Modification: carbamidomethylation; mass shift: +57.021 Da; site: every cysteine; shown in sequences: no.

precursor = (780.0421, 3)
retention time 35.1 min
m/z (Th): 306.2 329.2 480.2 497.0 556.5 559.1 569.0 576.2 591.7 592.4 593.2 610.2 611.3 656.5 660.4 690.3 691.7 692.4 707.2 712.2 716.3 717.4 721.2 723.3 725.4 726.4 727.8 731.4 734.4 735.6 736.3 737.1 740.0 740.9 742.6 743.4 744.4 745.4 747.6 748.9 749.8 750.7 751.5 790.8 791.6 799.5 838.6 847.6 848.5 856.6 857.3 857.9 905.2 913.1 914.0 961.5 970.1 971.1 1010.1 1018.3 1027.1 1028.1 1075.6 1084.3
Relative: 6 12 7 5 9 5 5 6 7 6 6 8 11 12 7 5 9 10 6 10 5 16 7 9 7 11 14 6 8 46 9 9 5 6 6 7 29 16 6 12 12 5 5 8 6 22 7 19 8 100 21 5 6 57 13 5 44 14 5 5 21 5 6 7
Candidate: GNNNNLNQSAEAGSIENPGKPGR
Certainty: 0.99
Modifications: none; Chemical formula: C93H152N34O37; Mass error: -0.6 ppm; Share of listed intensity explained: 51%; Cleavages seen: 12 of 22; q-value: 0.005; Protein: Interference hedgehog (ihog, Q9VM64); Organism: Drosophila melanogaster; Observed mass: 2337.104 Da; Specificity: one end was not made by the enzyme; Order not shown by the fragments: G1-N2, N5-L6, E11-A12, G13-E16, P18-K20, P21-R23
Fragment assignments:
329.2: y3
556.5: y11++
610.2: b6-NH3
611.3: y6
656.5: y13++
691.7: y14++
723.3: b7-H2O or y21+++
725.4: y7
726.4: y15-H2O++
735.6: y15++
799.5: y16++
847.6: y17-H2O++
856.6: y17++
913.1: y18++ or b18++
970.1: y19++
1027.1: y20++
1084.3: y21++

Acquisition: The sample derives from Drosophila melanogaster. Sample conditions: material: whole larvae; genotype: act-Gal4, Gal80ts > UAS-Ihog-RFP; treatment: RFP-Trap pull-down of Ihog-RFP; time: 18 h transgene expression; extract: RFP-Trap immunoprecipitate. The protease used was trypsin. These are CID spectra acquired on LTQ Orbitrap Velos. Fragment m/z values are accurate only to about 0.5.